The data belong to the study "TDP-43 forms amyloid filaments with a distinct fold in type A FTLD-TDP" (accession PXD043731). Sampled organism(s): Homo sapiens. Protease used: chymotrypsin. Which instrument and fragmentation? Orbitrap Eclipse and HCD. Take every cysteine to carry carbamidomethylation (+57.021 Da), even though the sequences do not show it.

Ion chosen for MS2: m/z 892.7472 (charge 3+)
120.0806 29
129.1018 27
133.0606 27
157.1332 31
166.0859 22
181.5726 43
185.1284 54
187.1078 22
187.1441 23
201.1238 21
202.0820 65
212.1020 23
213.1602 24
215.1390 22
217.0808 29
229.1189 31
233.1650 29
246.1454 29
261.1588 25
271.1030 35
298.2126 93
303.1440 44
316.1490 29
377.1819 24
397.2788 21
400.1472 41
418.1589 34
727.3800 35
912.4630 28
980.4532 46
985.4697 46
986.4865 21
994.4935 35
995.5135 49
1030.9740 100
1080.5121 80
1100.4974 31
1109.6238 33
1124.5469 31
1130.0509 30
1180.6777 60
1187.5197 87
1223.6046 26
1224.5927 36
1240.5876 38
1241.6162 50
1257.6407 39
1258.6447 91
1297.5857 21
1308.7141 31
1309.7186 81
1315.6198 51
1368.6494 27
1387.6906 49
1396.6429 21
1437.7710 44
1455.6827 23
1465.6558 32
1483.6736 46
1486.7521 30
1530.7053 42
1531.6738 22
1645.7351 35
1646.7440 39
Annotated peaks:
ion	m/z
immonium F	120.0806
y1	166.0859
b2	202.0820
y2-H2O	261.1588
b3-H2O	271.1030
internal-SEV	316.1490
b4-H2O	400.1472
b4	418.1589
y5	727.3800
y17++	980.4532
y7	985.4697
y18++	1030.9740
y19++	1080.5121
y8	1100.4974
y20++	1130.0509
y9	1187.5197
y10-H2O	1297.5857
y10	1315.6198
y12	1530.7053
y13	1645.7351
y13 13C	1646.7440
Peptide: SNSEVVTGSGLDSQKSDEEYRELF (prob. 0.99)
Molecular formula: C112H174N30O46
Theoretical neutral mass: 2675.2198 Da
Precursor mass error: -0.0 ppm
Matched intensity: 37%
Bonds covered: 13 of 23
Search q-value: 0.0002
Source protein: Cytoplasmic FMR1-interacting protein 2 (CYFIP2, Q96F07)
Taxon: Homo sapiens
Precursor neutral mass: 2675.220 Da
Residues the ladder does not order: S1-N2, S3-E4, G8-L11, S13-Q14, Y20-L23